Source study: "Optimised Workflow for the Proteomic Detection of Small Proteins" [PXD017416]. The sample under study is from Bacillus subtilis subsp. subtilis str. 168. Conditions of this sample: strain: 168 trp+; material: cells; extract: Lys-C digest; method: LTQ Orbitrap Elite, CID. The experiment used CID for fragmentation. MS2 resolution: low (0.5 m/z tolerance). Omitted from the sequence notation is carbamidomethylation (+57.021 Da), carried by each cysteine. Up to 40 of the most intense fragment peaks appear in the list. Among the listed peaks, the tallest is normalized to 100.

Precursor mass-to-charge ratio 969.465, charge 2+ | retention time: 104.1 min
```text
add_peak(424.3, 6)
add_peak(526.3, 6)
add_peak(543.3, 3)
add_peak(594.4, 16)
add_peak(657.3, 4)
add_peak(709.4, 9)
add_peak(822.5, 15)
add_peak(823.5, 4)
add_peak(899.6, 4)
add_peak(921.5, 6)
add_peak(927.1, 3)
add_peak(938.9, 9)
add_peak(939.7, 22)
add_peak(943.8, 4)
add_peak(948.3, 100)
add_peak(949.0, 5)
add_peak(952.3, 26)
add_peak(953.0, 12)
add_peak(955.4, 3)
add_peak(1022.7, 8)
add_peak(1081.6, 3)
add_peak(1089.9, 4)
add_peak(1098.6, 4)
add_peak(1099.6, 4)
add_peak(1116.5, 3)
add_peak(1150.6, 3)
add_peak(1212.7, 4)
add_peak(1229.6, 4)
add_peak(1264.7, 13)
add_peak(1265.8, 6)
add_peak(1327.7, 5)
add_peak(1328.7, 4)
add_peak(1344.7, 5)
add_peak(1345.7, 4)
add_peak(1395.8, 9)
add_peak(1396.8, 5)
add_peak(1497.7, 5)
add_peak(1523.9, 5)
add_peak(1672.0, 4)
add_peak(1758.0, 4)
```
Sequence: (+43.01)-HSFQMNQTVLDGLYGGK, probable, 85%
Modifications: carbamylation on the N-terminus | Protein match: 3-methyl-2-oxobutanoate hydroxymethyltransferase (panB, P52996) | Position in protein: 261-277 | Neutral mass: 1936.915 Da
Ion assignments:
m/z 424.3: y4
m/z 594.4: y6
m/z 709.4: y7
m/z 822.5: y8
m/z 921.5: y9
m/z 1022.7: y10
m/z 1150.6: y11
m/z 1264.7: y12
m/z 1395.8: y13
m/z 1523.9: y14
m/z 1758.0: y16
m/z 543.3: b4
m/z 1116.5: b9
m/z 1229.6: b10
m/z 1344.7: b11
m/z 526.3: b4-NH3
m/z 657.3: b5-NH3
m/z 899.6: b7-NH3
m/z 1098.6: b9-H2O
m/z 1099.6: b9-NH3
m/z 1212.7: b10-NH3
m/z 1327.7: b11-NH3
m/z 1497.7: b13-NH3
m/z 823.5: y8 13C
m/z 1265.8: y12 13C
m/z 1328.7: b11-NH3 13C
m/z 1345.7: b11 13C
m/z 1396.8: y13 13C